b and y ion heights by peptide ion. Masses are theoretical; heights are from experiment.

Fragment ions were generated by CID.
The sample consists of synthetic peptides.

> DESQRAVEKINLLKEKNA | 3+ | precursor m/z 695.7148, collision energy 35
[
204.098(2) = y2
231.121(1) = y4²⁺
245.077(4) = b2
295.169(1) = y5²⁺
308.638(2) = b5²⁺
332.109(8) = b3
332.193(8) = y3
344.156(1) = b6²⁺
408.253(2) = y7²⁺
458.212(3) = b8²⁺
460.167(2) = b4
461.235(10) = y4
465.274(7) = y8²⁺
522.259(35) = b9²⁺
578.801(39) = b10²⁺
585.864(14) = y10²⁺
589.330(38) = y5
616.269(22) = b5
635.823(14) = b11²⁺
650.385(9) = y11²⁺
687.306(35) = b6
692.365(1) = b12²⁺
702.414(20) = y6
735.438(11) = y13²⁺
748.907(9) = b13²⁺
786.374(40) = b7
812.954(33) = b14²⁺
813.489(33) = y14²⁺
815.499(25) = y7
877.518(35) = y15²⁺
915.417(65) = b8
921.034(4) = y16²⁺
929.541(47) = y8
941.523(100) = b16²⁺
985.555(2) = y17²⁺
998.545(2) = b17²⁺
1042.625(12) = y9
1043.512(42) = b9
1156.596(6) = b10
1170.720(2) = y10
1270.639(1) = b11
1299.763(1) = y11
1383.723(1) = b12
1398.832(1) = y12
1469.869(1) = y13
1496.807(1) = b13
1624.902(1) = b14
1625.970(1) = y14
]

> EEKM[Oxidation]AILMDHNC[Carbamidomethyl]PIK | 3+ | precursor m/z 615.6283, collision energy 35
[
259.092(3) = b2
259.144(3) = y4²⁺
260.197(7) = y2
303.134(1) = b5²⁺
316.165(2) = y5²⁺
357.250(7) = y3
359.676(2) = b6²⁺
384.695(48) = y6²⁺
387.187(4) = b3
416.218(2) = b7²⁺
442.208(6) = y7²⁺
481.738(5) = b8²⁺
507.728(5) = y8²⁺
517.280(9) = y4
534.223(5) = b4
539.251(9) = b9²⁺
564.270(9) = y9²⁺
605.260(11) = b5
620.812(1) = y10²⁺
631.323(9) = y5
656.331(11) = y11²⁺
664.802(92) = b11²⁺
718.344(3) = b6
729.849(100) = y12²⁺
768.382(6) = y6
793.344(9) = b13²⁺
793.896(28) = y13²⁺
831.428(30) = b7
849.886(31) = b14²⁺
858.418(4) = y14²⁺
883.409(7) = y7
1014.450(1) = y8
1077.495(3) = b9
1214.554(1) = b10
1240.618(1) = y10
1311.655(1) = y11
]

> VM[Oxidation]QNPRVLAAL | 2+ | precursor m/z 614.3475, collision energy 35
[
203.139(3) = y2
247.111(3) = b2
274.176(3) = y3
370.245(6) = y7²⁺
375.170(2) = b3
387.260(2) = y4
421.221(2) = b7²⁺
427.266(1) = y8²⁺
477.763(6) = b8²⁺
486.329(2) = y5
489.213(6) = b4
491.296(3) = y9²⁺
513.282(45) = b9²⁺
548.800(100) = b10²⁺
564.813(3) = y10²⁺
586.265(5) = b5
642.430(2) = y6
739.482(12) = y7
742.366(2) = b6
841.435(4) = b7
853.525(5) = y8
954.519(11) = b8
981.584(14) = y9
1025.556(10) = b9
1096.593(2) = b10
]

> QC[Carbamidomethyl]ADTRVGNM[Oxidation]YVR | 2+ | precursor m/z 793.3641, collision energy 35
[
274.187(1) = y2
378.179(1) = y6²⁺
416.193(1) = b7²⁺
427.713(3) = y7²⁺
437.251(4) = y3
444.703(1) = b8²⁺
475.161(5) = b4
501.725(3) = b9²⁺
556.287(100) = y9²⁺
575.242(1) = b10²⁺
584.286(4) = y4
613.801(3) = y10²⁺
649.320(3) = y11²⁺
656.774(2) = b11²⁺
698.329(6) = y5
729.335(100) = y12²⁺
732.309(6) = b6
755.350(10) = y6
831.378(2) = b7
854.419(4) = y7
1002.442(1) = b9
1111.568(15) = y9
1149.478(3) = b10
1226.595(1) = y10
1312.541(1) = b11
1411.609(6) = b12
]

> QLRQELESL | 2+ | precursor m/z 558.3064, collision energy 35
[
219.134(47) = y2
242.150(2) = b2
328.180(1) = b5²⁺
348.177(10) = y3
384.722(4) = b6²⁺
398.251(4) = b3
437.735(2) = y7²⁺
449.243(40) = b7²⁺
461.261(7) = y4
492.759(100) = b8²⁺
494.277(2) = y8²⁺
526.310(11) = b4
590.303(1) = y5
655.352(12) = b5
718.362(2) = y6
768.436(33) = b6
874.463(7) = y7
897.479(71) = b7
984.511(4) = b8
987.547(1) = y8
]

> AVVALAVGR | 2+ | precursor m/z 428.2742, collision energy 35
[
171.113(36) = b2
175.119(6) = y1
232.140(41) = y2
258.169(1) = y5²⁺
270.181(33) = b3
293.687(1) = y6²⁺
331.209(59) = y3
341.218(42) = b4
343.221(54) = y7²⁺
392.756(1) = y8²⁺
402.246(96) = y4
454.302(77) = b5
515.330(58) = y5
525.340(57) = b6
586.367(62) = y6
624.408(35) = b7
681.429(7) = b8
685.436(100) = y7
784.504(1) = y8
]

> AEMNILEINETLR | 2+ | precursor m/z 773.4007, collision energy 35
[
288.203(2) = y2
332.127(2) = b3
373.214(1) = y6²⁺
389.251(7) = y3
437.735(1) = y7²⁺
446.170(5) = b4
494.277(1) = y8²⁺
518.293(9) = y4
550.819(1) = y9²⁺
559.254(31) = b5
607.841(1) = y10²⁺
632.336(40) = y5
672.339(15) = b6
673.361(14) = y11²⁺
737.882(2) = y12²⁺
745.420(41) = y6
801.381(10) = b7
874.463(56) = y7
914.465(18) = b8
987.547(100) = y8
1028.508(4) = b9
1100.631(10) = y9
1157.551(6) = b10
1214.674(8) = y10
1258.598(4) = b11
1345.714(2) = y11
1371.682(3) = b12
]

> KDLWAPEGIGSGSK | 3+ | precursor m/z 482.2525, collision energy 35
[
147.113(1) = y1
179.110(1) = b3²⁺
189.603(1) = y4²⁺
218.114(1) = y5²⁺
234.145(1) = y2
244.129(1) = b2
272.150(2) = b4²⁺
274.656(3) = y6²⁺
291.166(2) = y3
303.166(6) = y7²⁺
307.668(4) = b5²⁺
356.195(6) = b6²⁺
357.213(2) = b3
378.198(6) = y4
416.214(100) = y9²⁺
420.716(14) = b7²⁺
435.220(58) = y5
449.227(6) = b8²⁺
451.733(15) = y10²⁺
505.769(35) = b9²⁺
534.280(8) = b10²⁺
543.293(18) = b4
548.304(7) = y6
577.796(5) = b11²⁺
601.314(1) = y12²⁺
605.325(26) = y7
606.306(8) = b12²⁺
614.330(74) = b5
649.822(4) = b13²⁺
658.828(2) = y13²⁺
711.382(1) = b6
734.368(5) = y8
831.421(7) = y9
840.425(7) = b7
897.446(6) = b8
902.458(1) = y10
1010.531(1) = b9
1298.638(1) = b13
]

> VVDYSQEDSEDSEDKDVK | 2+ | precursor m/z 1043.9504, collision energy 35
[
314.171(4) = b3
361.208(8) = y3
477.234(3) = b4
489.303(18) = y4
564.266(3) = b5
576.257(2) = y10²⁺
604.330(13) = y5
692.325(7) = b6
698.292(1) = y12²⁺
733.373(5) = y6
762.321(2) = y13²⁺
805.837(18) = y14²⁺
820.405(60) = y7
821.368(23) = b7
887.369(100) = y15²⁺
921.363(11) = b16²⁺
935.432(31) = y8
936.395(43) = b8
944.882(68) = y16²⁺
970.898(4) = b17²⁺
994.416(13) = y17²⁺
1023.427(4) = b9
1064.474(8) = y9
1151.506(73) = y10
1152.469(31) = b10
1266.533(40) = y11
1267.496(34) = b11
1354.528(2) = b12
1395.576(28) = y12
1483.571(4) = b13
1523.634(8) = y13
1598.598(11) = b14
1610.666(22) = y14
1726.693(3) = b15
1841.720(60) = b16
1888.757(5) = y16
1940.788(11) = b17
]

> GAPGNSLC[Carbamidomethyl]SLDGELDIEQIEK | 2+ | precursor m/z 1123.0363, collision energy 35
[
389.239(2) = y3
517.298(1) = y4
597.299(1) = b7
646.341(6) = y5
744.875(1) = y13²⁺
757.330(1) = b8
759.425(7) = y6
844.362(1) = b9
874.452(6) = y7
881.432(1) = y15²⁺
957.446(4) = b10
981.970(1) = y17²⁺
987.536(5) = y8
1010.481(1) = y18²⁺
1059.007(100) = y19²⁺
1072.473(9) = b11
1094.526(2) = y20²⁺
1173.600(22) = y10
1258.537(4) = b13
1288.627(13) = y11
1371.621(1) = b14
1401.711(4) = y12
1486.648(5) = b15
1488.743(9) = y13
1599.732(5) = b16
1648.773(10) = y14
1728.775(3) = b17
1761.858(4) = y15
1848.890(3) = y16
1856.833(1) = b18
1969.917(1) = b19
]

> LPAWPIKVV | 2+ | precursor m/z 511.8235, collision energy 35
[
211.144(10) = b2
217.155(11) = y2
278.197(2) = y5²⁺
282.181(7) = b3
345.250(8) = y3
371.237(4) = y6²⁺
403.750(3) = b7²⁺
406.755(1) = y7²⁺
453.284(40) = b8²⁺
455.281(65) = y8²⁺
458.334(3) = y4
468.261(50) = b4
555.386(100) = y5
565.313(3) = b5
678.397(11) = b6
741.466(23) = y6
806.492(22) = b7
812.503(24) = y7
905.561(4) = b8
909.556(4) = y8
]